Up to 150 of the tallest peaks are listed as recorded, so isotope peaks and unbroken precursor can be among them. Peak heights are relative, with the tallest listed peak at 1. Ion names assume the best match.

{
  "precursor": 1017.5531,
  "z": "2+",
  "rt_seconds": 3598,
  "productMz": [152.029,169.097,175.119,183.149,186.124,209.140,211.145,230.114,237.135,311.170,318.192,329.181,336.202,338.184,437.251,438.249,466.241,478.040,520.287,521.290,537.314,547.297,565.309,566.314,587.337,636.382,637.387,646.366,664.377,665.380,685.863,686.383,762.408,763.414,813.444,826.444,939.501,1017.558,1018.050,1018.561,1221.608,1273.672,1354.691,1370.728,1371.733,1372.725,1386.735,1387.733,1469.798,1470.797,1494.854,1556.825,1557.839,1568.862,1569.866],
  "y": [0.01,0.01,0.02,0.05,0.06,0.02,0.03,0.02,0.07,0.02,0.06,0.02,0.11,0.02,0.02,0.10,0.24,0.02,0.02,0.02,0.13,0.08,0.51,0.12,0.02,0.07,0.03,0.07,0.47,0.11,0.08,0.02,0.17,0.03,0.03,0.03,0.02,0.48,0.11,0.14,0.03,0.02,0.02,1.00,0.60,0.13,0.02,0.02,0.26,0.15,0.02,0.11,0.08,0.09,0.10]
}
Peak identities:
mz,ion
175.119,y1
209.140,int(VH-CO)
230.114,b3
237.135,int(VH)
311.170,b4-H2O
329.181,b4
336.202,int(VHV)
338.184,int(TVH)
437.251,int(TVHV)
438.249,a5
466.241,b5
537.314,a6
547.297,b6-H2O
565.309,b6
566.314,b6 M+1
636.382,a7
637.387,a7 M+1
646.366,b7-H2O
664.377,b7
665.380,b7 M+1
685.863,y14(2+)
762.408,y8
763.414,y8 M+1
1017.558,precursor(2+)
1273.672,y13
1370.728,y14
1371.733,y14 M+1
1372.725,y14 M+2
1469.798,y15
1470.797,y15 M+1
1568.862,y16
1569.866,y16 M+1
Call: GATVHVVPPVTVDGVVASSSR
ID confidence: 90%
Formula: C88H148N26O29 | Calculated monoisotopic mass: 2033.0906 Da | Precursor error: +0.5 ppm | Backbone bonds with an ion: 8 of 20 | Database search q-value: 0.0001 | Protein match: Riboflavin biosynthesis protein (ribF, Q1D097) | Protein's organism: Myxococcus xanthus | Neutral mass: 2033.092 Da

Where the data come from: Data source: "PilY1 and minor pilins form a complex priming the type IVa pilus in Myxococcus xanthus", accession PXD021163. Sample: Myxococcus xanthus DK 1622. The sample: strain: DK1622 derivative. Digestion: trypsin. Spectra were acquired on Q Exactive.